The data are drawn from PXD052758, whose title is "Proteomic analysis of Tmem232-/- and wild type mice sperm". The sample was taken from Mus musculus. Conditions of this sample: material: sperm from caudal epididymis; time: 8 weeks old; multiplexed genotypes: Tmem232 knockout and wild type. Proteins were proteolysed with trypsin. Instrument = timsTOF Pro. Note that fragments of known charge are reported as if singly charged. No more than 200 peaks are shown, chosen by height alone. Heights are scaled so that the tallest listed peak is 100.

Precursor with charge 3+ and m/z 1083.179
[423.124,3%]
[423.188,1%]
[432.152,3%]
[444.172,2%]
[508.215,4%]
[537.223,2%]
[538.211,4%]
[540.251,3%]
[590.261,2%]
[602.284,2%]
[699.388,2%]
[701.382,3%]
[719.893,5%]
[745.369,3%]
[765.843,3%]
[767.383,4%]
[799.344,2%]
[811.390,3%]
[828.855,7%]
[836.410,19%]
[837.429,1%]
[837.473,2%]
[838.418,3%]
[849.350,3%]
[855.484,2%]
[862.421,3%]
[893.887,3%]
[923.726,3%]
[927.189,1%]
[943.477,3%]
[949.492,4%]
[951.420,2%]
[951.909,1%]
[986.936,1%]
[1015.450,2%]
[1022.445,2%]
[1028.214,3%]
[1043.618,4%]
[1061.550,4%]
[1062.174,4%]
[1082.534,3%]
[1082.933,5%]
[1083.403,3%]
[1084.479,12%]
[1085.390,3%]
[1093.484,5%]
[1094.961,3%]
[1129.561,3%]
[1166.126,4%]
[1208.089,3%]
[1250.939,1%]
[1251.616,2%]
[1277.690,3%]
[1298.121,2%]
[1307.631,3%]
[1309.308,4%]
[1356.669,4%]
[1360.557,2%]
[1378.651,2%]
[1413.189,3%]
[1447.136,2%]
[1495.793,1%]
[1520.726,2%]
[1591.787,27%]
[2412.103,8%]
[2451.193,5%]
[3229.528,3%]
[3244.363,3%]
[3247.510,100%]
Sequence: DC[Carbamidomethyl]FIVYQGHHGDVGAPM[Oxidation]ADVILPGAAYTEK
P(correct): 0.60
Lower-ranked matches: something else (0.40)
Observed mass: 3246.515 Da
Peak assignments:
ion	m/z
y8	836.41
y9	949.49
y15	1591.79
y26^2	1356.67
y27^2	1413.19
b3	423.12
b15^2	828.86
b20^2	1093.48
b22	2412.10
y25-H2O^2	1298.12
p	3247.51